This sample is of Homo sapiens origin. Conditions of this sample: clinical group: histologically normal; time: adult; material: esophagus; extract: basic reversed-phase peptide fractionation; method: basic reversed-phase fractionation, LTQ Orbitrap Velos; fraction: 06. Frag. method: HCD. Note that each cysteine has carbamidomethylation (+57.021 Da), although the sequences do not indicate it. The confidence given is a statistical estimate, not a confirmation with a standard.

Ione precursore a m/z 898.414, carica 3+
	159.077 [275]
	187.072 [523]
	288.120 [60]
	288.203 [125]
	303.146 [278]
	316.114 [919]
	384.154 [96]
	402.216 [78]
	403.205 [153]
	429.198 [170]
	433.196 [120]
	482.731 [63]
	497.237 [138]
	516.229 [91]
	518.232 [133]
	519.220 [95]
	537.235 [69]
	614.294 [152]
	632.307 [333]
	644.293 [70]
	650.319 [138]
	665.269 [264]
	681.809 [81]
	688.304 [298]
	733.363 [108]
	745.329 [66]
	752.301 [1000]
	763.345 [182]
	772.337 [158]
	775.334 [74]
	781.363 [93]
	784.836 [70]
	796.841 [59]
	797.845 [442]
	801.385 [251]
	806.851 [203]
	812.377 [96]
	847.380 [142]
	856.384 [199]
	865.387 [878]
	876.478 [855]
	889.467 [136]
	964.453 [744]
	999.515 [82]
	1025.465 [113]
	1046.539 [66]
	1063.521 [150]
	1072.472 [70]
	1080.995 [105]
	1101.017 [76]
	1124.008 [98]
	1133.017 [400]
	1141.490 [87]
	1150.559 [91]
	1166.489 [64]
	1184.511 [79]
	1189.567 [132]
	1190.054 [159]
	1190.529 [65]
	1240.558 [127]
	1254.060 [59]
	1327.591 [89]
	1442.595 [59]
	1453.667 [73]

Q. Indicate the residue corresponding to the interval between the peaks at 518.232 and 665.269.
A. Measured gap 147.037 versus residue mass 147.035: a match to methionine (M) with oxidation.

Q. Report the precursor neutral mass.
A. Neutral mass: 2692.220 Da; formula: (m/z − 1.00728) × 3.

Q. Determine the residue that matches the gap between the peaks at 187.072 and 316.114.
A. Gap 129.042: glutamate (E), residue mass 129.043.

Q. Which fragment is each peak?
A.
403.205  y3
518.232  y4
665.269  y5
752.301  y6
865.387  y7
433.196  y7²⁺
964.453  y8
482.731  y8²⁺
1063.521  y9
1150.559  y10
1453.667  y13
1025.465  y18²⁺
1133.017  y20²⁺
1189.567  y21²⁺
1254.060  y22²⁺
187.072  b2
316.114  b3
429.198  b4
516.229  b5
644.293  b6
775.334  b7
1240.558  b11
1327.591  b12
772.337  b14²⁺
688.304  y6-CH4SO
801.385  y7-CH4SO
847.380  y7-H2O
1080.995  y19-NH3²⁺
1101.017  y20-CH4SO²⁺
1124.008  y20-H2O²⁺
763.345  b14-H2O²⁺
806.851  b15-H2O²⁺
856.384  b16-H2O²⁺
159.077  a2
288.120  a3

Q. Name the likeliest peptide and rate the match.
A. DAELSQMQSHISDTSVVLSM[Oxidation]DNNR, probability 0.99

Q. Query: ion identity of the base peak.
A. The ion y6 gives the peak at m/z 752.301; it corresponds to the last 6 residues (SMDNNR), charge 1+.

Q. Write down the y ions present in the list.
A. y3, y4, y5, y6, y7, y8, y9, y10, y13, y18, y20, y21 and y22.